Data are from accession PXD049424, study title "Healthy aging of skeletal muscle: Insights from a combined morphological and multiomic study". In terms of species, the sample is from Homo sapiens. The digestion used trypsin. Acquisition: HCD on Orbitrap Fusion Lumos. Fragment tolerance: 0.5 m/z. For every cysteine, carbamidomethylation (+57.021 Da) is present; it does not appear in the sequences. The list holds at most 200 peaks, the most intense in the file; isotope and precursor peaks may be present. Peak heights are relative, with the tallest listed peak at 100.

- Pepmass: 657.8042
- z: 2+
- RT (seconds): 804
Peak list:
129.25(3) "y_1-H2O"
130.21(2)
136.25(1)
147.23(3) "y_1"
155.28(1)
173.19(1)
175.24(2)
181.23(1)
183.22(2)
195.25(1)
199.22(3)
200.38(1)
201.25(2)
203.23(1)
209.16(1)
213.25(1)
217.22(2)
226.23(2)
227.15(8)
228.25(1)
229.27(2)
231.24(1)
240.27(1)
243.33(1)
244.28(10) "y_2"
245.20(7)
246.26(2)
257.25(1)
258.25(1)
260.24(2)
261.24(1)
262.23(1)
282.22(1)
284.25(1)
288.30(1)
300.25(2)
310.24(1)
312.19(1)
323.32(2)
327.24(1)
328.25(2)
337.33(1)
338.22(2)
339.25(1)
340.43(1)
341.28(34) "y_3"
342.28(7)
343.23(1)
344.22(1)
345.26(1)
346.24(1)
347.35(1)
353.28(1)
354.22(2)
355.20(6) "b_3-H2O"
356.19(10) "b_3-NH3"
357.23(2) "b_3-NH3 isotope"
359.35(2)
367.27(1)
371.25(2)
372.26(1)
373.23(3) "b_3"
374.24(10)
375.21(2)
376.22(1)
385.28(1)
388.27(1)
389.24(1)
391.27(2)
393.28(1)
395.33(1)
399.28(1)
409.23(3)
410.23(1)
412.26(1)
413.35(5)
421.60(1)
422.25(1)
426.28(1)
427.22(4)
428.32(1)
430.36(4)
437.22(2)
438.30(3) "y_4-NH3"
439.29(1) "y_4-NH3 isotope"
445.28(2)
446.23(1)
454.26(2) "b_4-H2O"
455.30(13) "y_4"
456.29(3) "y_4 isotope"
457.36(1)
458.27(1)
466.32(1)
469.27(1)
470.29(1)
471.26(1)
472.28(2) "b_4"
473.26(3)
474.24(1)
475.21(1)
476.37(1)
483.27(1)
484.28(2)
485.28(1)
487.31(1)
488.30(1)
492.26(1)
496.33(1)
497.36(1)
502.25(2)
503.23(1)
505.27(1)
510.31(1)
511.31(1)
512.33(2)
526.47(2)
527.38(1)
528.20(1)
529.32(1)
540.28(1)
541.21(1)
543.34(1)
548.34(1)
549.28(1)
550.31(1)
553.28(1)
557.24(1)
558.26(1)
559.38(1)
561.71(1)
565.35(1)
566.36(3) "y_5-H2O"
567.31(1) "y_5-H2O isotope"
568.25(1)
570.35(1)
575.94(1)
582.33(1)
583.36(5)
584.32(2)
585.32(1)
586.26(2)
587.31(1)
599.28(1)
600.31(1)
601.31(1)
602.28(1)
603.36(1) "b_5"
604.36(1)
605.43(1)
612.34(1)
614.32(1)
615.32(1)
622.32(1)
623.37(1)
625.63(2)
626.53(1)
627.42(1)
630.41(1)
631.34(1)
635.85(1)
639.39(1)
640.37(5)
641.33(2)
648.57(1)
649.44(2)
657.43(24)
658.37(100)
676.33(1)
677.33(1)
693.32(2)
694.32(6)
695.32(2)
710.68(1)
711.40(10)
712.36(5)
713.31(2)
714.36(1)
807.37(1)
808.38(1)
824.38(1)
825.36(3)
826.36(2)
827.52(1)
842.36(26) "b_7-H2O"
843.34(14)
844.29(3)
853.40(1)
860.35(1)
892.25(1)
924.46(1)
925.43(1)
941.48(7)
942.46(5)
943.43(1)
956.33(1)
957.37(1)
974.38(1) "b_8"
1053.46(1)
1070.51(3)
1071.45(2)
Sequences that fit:
* EDQVMQQ(+0.98)NPPK (40%)
* EDQ(+0.98)VMQQNPPK (25%)
* EDQVMQ(+0.98)QNPPK (20%)
* EDQVMQQN(+0.98)PPK (10%)
These differ only in where the modification sits.